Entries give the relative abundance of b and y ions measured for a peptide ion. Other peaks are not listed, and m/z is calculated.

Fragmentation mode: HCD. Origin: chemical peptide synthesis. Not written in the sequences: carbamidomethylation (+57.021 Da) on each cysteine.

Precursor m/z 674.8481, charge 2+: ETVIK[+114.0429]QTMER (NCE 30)
175.119, 14 "y1"
231.098, 14 "b2"
304.162, 10 "y2"
330.166, 18 "b3"
435.202, 13 "y3"
443.250, 3 "b4"
453.727, 22 "y6 2+"
510.269, 36 "y7 2+"
536.250, 30 "y4"
559.803, 17 "y8 2+"
610.327, 5 "y9 2+"
664.308, 73 "y5"
685.388, 4 "b5"
906.446, 100 "y6"
1019.530, 56 "y7"
1118.599, 17 "y8"

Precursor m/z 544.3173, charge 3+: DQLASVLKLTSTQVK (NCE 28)
147.113, 7 "y1"
244.093, 56 "b2"
246.181, 3 "y2"
357.177, 10 "b3"
374.240, 1 "y3"
428.214, 2 "b4"
452.777, 7 "y8 2+"
475.287, 3 "y4"
509.319, 10 "y9 2+"
558.853, 7 "y10 2+"
562.320, 10 "y5"
602.369, 36 "y11 2+"
637.888, 67 "y12 2+"
663.367, 18 "y6"
694.430, 100 "y13 2+"
776.451, 18 "y7"
904.546, 10 "y8"
1017.630, 5 "y9"

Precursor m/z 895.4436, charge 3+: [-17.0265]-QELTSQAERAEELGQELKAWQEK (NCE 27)
147.113, 72 "y1"
241.082, 13 "b2"
276.155, 47 "y2"
354.166, 35 "b3"
404.214, 23 "y3"
451.758, 21 "y7 2+"
455.214, 100 "b4"
590.293, 51 "y4"
608.820, 35 "y10 2+"
613.786, 21 "b11 2+"
661.330, 85 "y5"
665.362, 70 "y11 2+"
670.304, 20 "b6"
678.307, 22 "b12 2+"
741.341, 25 "b7"
789.425, 74 "y6"
794.404, 35 "y13 2+"
902.509, 33 "y7"
1008.013, 30 "y17 2+"
1031.552, 38 "y8"
1048.019, 25 "b19 2+"
1097.522, 26 "b10"
1216.632, 48 "y10"
1226.565, 34 "b11"
1355.607, 75 "b12"
1468.691, 22 "b13"
1525.713, 19 "b14"